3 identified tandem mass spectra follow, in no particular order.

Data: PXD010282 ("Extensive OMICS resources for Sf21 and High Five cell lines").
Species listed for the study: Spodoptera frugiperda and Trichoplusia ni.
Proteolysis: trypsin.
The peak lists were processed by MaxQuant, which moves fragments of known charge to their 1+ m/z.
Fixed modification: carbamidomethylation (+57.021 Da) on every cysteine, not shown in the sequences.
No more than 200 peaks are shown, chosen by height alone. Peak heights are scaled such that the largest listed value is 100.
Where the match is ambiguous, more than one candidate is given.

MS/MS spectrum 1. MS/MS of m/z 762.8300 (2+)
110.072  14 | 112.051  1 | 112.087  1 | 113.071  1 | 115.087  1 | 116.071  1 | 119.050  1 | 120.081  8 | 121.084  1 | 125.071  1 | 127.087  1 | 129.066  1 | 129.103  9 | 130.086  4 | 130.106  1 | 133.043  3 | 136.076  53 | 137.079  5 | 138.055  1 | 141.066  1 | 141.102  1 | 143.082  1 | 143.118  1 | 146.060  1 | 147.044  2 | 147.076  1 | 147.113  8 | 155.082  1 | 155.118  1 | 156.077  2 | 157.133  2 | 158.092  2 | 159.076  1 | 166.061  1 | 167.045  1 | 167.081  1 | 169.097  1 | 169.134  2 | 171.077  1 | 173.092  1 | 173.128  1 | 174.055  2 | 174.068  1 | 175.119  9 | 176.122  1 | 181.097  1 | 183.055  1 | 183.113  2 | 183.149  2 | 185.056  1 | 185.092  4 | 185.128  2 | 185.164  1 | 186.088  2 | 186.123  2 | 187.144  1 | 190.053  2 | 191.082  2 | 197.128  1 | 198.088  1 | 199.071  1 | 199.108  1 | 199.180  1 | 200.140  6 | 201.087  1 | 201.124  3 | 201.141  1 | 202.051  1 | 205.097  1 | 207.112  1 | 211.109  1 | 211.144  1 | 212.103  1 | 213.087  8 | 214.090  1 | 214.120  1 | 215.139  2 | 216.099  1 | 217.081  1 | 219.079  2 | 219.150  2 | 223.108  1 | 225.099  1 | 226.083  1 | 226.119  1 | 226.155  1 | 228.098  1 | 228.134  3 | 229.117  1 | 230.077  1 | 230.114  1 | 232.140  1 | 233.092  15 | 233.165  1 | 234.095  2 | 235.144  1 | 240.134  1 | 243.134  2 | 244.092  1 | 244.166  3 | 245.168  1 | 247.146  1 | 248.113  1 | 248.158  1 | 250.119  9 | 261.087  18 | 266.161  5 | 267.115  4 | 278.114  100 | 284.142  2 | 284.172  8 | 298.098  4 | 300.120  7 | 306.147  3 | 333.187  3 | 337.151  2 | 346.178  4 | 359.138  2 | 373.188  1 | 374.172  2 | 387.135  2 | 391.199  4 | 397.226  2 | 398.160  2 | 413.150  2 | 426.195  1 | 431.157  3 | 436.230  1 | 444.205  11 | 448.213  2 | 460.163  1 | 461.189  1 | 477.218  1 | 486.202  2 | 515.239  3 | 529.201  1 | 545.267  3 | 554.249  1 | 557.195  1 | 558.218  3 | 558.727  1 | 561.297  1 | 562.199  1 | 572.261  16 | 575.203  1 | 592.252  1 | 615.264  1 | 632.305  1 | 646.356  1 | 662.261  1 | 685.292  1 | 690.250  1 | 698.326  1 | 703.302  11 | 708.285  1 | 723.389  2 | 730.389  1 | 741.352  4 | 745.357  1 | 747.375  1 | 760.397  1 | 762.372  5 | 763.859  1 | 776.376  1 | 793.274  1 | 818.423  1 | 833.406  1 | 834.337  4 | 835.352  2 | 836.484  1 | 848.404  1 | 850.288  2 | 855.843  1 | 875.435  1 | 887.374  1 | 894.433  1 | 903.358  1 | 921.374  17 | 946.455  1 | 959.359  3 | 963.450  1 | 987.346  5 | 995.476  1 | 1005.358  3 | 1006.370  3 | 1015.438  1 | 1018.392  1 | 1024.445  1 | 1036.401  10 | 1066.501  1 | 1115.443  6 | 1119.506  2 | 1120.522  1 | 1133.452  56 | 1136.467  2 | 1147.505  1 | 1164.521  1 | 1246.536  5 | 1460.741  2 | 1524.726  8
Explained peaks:
imm(H)	110.072
int GA	129.066
y1-H2O+	129.103
y1-NH3+	130.086
y1-H2O+ iso1	130.106
imm(C(cam))	133.043
imm(Y)	136.076
imm(Y) iso1	137.079
y1+	147.113
int LP-CO	183.149
int PD-CO	185.092
int NL-CO	200.140
int LP	211.144
int PD	213.087
int PD iso1	214.090
int SM	219.079
int NL	228.134
a2+	250.119
b2-NH3+	261.087
y2-H2O+	266.161
b2+	278.114
y2+	284.172
int CH	298.098
int PDS	300.120
b3-H2O+	373.188
b3-NH3+	374.172
b3+	391.199
y3-H2O+	426.195
int PDSM	431.157
y3+	444.205
y8++	461.189
y4+	515.239
int PDSMM	562.199
y5+	572.261
y11-NH3++	615.264
y6+	703.302
y7+	834.337
y8-H2O+	903.358
y8+	921.374
y9-H2O+	1018.392
y9+	1036.401
y10-H2O+	1115.443
y10+	1133.452
y11+	1246.536
Leading candidate: YNLPDSMMGACHK at M+1 [0.99]

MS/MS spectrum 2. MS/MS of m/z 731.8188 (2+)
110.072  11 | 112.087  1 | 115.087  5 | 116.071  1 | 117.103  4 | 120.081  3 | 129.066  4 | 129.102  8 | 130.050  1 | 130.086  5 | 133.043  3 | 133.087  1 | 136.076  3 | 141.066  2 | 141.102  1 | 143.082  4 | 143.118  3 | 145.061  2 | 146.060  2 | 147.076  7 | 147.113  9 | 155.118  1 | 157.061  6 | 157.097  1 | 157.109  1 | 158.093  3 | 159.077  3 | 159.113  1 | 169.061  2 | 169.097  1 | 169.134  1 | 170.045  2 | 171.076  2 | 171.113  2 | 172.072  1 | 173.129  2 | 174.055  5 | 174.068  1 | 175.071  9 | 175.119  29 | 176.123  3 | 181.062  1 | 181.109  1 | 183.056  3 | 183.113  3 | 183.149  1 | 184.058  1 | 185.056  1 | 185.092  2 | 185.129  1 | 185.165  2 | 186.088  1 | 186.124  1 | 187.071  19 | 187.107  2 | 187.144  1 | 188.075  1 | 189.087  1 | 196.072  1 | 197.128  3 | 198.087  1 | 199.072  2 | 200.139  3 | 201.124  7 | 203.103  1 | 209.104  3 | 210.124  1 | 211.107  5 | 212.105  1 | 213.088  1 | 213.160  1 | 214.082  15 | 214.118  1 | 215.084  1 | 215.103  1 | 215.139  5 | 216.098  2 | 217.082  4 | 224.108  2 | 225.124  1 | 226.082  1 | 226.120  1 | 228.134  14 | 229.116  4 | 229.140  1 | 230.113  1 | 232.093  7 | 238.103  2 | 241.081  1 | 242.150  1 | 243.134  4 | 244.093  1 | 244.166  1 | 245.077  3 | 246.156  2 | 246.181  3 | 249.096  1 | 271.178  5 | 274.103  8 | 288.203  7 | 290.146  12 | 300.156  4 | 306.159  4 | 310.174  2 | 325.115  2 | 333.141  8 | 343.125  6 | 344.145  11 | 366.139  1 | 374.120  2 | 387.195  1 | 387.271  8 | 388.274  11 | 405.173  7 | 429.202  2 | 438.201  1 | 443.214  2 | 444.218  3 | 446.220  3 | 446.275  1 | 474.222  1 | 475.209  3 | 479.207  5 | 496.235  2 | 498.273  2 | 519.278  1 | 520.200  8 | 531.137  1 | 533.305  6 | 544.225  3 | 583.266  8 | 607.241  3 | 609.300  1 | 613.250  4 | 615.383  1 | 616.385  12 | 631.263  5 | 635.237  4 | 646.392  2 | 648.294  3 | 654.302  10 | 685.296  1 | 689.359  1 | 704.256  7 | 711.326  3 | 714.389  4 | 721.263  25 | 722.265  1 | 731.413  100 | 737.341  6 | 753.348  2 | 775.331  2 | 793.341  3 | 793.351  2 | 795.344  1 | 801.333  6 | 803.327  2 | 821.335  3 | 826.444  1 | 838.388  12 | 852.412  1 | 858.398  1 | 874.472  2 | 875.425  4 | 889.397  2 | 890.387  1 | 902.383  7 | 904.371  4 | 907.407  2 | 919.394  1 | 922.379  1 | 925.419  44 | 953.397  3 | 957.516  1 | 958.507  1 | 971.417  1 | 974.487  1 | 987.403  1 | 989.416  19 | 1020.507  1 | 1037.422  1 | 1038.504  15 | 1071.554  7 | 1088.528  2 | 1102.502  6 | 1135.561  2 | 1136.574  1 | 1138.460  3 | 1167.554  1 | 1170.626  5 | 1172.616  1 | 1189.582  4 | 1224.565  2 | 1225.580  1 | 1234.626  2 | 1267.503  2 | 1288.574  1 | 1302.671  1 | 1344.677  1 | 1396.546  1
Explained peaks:
imm(R-NH3)	112.087
a2+	147.076
b2-H2O+	157.061
y1-H2O+	157.109
y1-NH3+	158.093
b2+	175.071
y1+	175.119
y1+ iso1	176.123
b3-H2O+	214.082
b3-H2O+ iso1	215.084
b3+	232.093
int SGE	274.103
int GEI	300.156
y2+	306.159
b4-H2O+	343.125
b5+	474.222
y3-NH3+	479.207
y3+	496.235
y4+	583.266
y5+	654.302
y6-CH4SO+	737.341
y6+	801.333
y7-CH4SO+	838.388
y7+	902.383
y8-CH4SO+	925.419
y8+	989.416
y9-CH4SO+	1038.504
y9+	1102.502
y11-CH4SO+	1224.565
y11+	1288.574
Leading candidate: SSGEISTM(+15.99)ASW(+3.99)MR [0.90]
Mass error: +0.2 ppm

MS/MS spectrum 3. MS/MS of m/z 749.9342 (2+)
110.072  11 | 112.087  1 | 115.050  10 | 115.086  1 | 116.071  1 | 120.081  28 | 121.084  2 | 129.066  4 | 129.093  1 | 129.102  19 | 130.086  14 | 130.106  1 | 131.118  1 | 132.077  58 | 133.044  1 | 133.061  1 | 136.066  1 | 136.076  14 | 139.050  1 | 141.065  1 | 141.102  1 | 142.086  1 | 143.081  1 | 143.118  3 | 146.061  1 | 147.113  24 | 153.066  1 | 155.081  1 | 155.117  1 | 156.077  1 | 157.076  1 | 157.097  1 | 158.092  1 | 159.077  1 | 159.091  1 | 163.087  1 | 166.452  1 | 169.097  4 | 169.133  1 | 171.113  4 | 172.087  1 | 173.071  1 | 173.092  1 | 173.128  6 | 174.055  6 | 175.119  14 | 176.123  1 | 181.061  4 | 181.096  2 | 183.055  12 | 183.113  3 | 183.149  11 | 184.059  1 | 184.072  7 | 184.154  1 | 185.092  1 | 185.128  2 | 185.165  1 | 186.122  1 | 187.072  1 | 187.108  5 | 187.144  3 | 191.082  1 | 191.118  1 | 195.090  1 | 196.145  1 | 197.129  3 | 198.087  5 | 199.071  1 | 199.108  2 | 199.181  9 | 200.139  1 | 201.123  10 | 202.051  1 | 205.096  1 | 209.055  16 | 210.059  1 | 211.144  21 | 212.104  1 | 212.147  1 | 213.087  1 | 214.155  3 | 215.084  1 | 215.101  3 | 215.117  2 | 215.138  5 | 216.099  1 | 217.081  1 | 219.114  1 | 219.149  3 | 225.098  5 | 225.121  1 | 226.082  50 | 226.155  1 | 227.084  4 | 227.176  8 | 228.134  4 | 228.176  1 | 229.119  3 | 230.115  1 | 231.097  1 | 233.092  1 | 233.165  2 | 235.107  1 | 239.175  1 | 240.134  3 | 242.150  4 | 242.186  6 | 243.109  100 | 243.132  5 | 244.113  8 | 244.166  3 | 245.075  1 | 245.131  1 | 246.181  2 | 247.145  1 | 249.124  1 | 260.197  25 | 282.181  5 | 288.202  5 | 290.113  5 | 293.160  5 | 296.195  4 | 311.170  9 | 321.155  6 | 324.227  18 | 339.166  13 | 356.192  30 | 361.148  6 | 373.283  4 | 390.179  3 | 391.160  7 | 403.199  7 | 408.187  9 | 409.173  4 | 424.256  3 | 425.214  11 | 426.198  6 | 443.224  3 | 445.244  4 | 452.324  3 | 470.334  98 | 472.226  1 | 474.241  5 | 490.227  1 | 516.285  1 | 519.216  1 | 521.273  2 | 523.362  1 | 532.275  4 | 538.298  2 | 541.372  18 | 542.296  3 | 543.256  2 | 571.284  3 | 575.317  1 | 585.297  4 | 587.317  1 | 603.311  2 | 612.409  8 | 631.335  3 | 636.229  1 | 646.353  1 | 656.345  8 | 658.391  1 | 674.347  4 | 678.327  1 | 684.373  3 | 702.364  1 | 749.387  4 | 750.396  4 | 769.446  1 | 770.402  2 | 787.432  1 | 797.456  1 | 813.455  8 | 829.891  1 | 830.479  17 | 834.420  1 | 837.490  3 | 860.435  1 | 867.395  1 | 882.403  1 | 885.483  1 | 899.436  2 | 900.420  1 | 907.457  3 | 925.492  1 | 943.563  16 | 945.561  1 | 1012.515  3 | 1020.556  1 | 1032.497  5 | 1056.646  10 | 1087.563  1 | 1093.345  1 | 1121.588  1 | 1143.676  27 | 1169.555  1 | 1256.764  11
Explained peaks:
int AA-CO	115.086
y1-H2O+	129.102
y1-NH3+	130.086
y1-H2O+ iso1	130.106
int AP-CO	141.102
int AA	143.081
y1+	147.113
imm(W)	159.091
int AP	169.097
int LS-CO	173.128
int LS-H2O	183.113
int PL-CO	183.149
int PL-CO iso1	184.154
int LL-CO	199.181
int LS	201.123
int PL	211.144
int PL iso1	212.147
int QL-CO	214.155
a2+	215.117
b2-H2O+	225.098
b2-NH3+	226.082
b2-NH3+ iso1	227.084
int LL	227.176
int AAP	240.134
int QL	242.150
y2-H2O+	242.186
b2+	243.109
b2+ iso1	244.113
y2+	260.197
int APL	282.181
int W(+31.99)A	290.113
int PLL	324.227
b3-NH3+	339.166
b3+	356.192
int W(+31.99)AA	361.148
y3+	373.283
int LW(+31.99)A	403.199
b4-H2O+	425.214
b4-NH3+	426.198
b4+	443.224
int LLW(+31.99)	445.244
y4-H2O+	452.324
y4+	470.334
int LLW(+31.99)A	516.285
int SLLW(+31.99)	532.275
b5-H2O+	538.298
y5+	541.372
y6+	612.409
y7-NH3+	813.455
y7+	830.479
y8+	943.563
b9-NH3+	1012.515
y9+	1056.646
y10+	1143.676
y11+	1256.764
Leading candidate: NQLSLLW(+31.99)AAPLLK [0.90]
Mass error: -1.1 ppm